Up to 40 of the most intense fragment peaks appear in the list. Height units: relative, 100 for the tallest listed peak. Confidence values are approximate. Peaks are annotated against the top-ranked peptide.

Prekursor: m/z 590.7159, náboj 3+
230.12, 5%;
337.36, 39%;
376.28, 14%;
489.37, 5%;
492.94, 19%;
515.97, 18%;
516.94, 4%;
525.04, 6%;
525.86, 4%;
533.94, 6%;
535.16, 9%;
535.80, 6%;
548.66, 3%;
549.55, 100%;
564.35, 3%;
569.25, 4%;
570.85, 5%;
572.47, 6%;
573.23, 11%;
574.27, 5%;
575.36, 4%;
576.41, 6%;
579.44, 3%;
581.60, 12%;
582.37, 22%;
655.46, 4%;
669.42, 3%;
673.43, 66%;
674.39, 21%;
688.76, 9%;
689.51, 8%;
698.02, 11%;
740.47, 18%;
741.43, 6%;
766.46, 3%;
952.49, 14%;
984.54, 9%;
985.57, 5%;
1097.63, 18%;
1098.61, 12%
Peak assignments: y1 376.28, y2 489.37, y3 576.41, y4 673.43, y4(2+) 337.36, y7(2+) 515.97, b5 669.42, b6 740.47, b8 984.54, b8(2+) 492.94, b9 1097.63, b9(2+) 549.55, b12(2+) 698.02, y4 isotope 674.39, b6 isotope 741.43, b8 isotope 985.57, b9 isotope 1098.61
Best hit: [+229.1629]-VGGIIAPFIPSLK[+229.1629] - near certain, 99%
Chemical formula: C80[13C]8H146N16[15N]2O19
Explained intensity: 70%
Bonds covered: 7 of 12
Protein: Solute carrier family 22 member 15 (SLC22A15, Q8IZD6)
Protein's organism: Homo sapiens
Measured neutral mass: 1769.126 Da
Residues whose order the peaks leave open: V1-I5, P7-F8

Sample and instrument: The sample analysed here came from Homo sapiens. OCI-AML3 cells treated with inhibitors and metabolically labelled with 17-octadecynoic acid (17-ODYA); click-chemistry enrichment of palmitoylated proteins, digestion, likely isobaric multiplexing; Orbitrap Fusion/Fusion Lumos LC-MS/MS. Sample details: strain: OCI-AML3; material: cells. Digestion protease: trypsin. Dissociation method: CID. Fragments were measured at unit resolution, so match them within 0.5 m/z.